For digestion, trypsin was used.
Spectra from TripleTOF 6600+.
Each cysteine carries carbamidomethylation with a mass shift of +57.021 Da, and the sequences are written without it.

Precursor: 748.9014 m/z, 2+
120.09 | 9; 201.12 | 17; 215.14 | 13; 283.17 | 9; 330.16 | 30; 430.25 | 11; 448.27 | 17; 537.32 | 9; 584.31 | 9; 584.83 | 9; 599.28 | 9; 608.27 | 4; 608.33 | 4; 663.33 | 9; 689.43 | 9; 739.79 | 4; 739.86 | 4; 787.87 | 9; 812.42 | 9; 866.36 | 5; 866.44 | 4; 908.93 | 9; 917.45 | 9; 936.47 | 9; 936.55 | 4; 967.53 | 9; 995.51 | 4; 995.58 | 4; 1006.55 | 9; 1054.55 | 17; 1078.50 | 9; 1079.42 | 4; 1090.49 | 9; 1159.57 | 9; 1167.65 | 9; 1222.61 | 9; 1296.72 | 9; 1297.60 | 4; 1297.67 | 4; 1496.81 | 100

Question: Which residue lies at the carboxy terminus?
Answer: The residue is lysine (K).

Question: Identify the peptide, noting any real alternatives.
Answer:
* SIEISYDKIPGFK (prob. 99%)

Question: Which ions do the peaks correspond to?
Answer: b_2 (201.12), b_3 (330.16), y_6 (689.43), b_8 (936.47), y_8 (967.53), y_9 (1054.55), y_10 (1167.65)